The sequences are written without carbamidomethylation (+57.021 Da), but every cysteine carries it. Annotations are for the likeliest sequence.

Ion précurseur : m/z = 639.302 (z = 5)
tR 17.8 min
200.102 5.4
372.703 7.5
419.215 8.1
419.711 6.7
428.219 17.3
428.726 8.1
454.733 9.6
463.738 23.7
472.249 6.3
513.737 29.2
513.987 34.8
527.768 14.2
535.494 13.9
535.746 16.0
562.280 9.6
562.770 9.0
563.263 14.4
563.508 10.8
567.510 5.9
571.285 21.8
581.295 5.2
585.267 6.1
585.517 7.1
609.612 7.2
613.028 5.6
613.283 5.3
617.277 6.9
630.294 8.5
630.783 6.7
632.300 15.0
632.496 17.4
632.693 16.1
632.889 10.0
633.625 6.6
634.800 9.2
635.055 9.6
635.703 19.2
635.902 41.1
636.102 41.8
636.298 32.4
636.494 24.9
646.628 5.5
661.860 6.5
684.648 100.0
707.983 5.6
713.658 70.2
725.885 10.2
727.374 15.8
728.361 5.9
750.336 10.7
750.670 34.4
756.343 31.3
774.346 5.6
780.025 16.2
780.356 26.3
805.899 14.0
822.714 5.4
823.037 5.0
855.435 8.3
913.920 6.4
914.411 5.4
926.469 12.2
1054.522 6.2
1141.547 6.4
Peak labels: 913.92 [y18 2+], 609.61 [y18 3+], 684.65 [y20 3+], 713.66 [y21 3+], 756.34 [y22 3+], 780.03 [y23 3+], 822.71 [y24 3+], 727.37 [b6], 855.44 [b7], 428.22 [b7 2+], 926.47 [b8], 463.74 [b8 2+], 1054.52 [b9], 527.77 [b9 2+], 1141.55 [b10], 571.29 [b10 2+], 419.22 [b7-H2O 2+], 419.71 [b7-NH3 2+], 454.73 [b8-H2O 2+], 562.28 [b10-H2O 2+], 562.77 [b10-NH3 2+], 635.70 [precursor-H2O 5+], 635.90 [precursor-NH3 5+], 200.10 [int. AQ], 636.10 [precursor-NH3 5+ isotope], 636.30 [precursor-NH3 5+ 2nd isotope], 636.49 [precursor-NH3 5+ 3rd isotope], 780.36 [y23 3+ isotope]
Matches:
- ELREAQQAQSPQGYTHHGDTGVSGTHTGSR, probability 0.60

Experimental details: The sample: run type: standard. Fragmentation was done with HCD. No biological sample was used; the peptides were synthesised.